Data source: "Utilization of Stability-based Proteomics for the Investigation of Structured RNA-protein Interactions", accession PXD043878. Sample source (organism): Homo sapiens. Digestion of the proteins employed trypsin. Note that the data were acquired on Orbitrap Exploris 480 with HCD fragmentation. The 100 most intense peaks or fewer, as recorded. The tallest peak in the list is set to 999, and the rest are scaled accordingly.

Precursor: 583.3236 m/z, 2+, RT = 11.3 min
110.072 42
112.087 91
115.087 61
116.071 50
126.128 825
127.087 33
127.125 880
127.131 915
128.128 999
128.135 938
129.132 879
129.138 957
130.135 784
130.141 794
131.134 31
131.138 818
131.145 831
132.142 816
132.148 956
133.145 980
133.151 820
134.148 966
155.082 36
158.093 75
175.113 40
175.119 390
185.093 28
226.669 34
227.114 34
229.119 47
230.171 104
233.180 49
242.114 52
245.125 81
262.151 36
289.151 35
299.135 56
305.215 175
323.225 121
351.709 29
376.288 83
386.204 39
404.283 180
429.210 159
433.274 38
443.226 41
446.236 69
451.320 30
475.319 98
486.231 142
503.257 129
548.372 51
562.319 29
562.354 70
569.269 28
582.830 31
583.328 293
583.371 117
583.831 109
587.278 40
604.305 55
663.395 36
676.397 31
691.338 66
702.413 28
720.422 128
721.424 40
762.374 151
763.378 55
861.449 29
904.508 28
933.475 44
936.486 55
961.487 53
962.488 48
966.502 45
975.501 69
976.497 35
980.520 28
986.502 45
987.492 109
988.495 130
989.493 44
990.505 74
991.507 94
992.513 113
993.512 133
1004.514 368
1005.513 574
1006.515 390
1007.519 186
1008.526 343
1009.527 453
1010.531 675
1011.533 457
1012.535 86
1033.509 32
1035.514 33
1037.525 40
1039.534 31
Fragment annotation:
  175.119 y1
  262.151 y2
  446.236 y4
  503.257 y5
  604.305 y6
  691.338 y7
  762.374 y8
  404.283 b1
  475.319 b2
  562.354 b3
  663.395 b4
  720.422 b5
  904.508 b7
  158.093 y1-NH3
  245.125 y2-NH3
  429.210 y4-NH3
  486.231 y5-NH3
  587.278 y6-NH3
  702.413 b5-H2O
  376.288 a1
  583.328 p^2
  242.114 GPS internal
  112.087 immonium R-NH3
  305.215 intact tag
  126.128 reporter ion
  127.125 reporter ion
  127.131 reporter ion
  128.128 reporter ion
  128.135 reporter ion
  129.132 reporter ion
  129.138 reporter ion
  130.135 reporter ion
  130.141 reporter ion
  131.134 reporter ion
  131.138 reporter ion
  131.145 reporter ion
  132.142 reporter ion
  132.148 reporter ion
  133.145 reporter ion
  133.151 reporter ion
  134.148 reporter ion
  583.831 p^2 M+1
  721.424 b5 M+1
  763.378 y8 M+1
Shortlist:
1) (+304.21)-VASTGPSSR	99%
Chemical formula: C42[13C]7H85N13[15N]2O17
Calculated monoisotopic mass: 1164.6423 Da
Explained intensity: 74%
Backbone bonds with an ion: 7 of 8
Protein: Microtubule-associated protein 4 (MAP4, P27816)
Position in protein: 816-824
Species: Homo sapiens
Specificity: one end was not made by the enzyme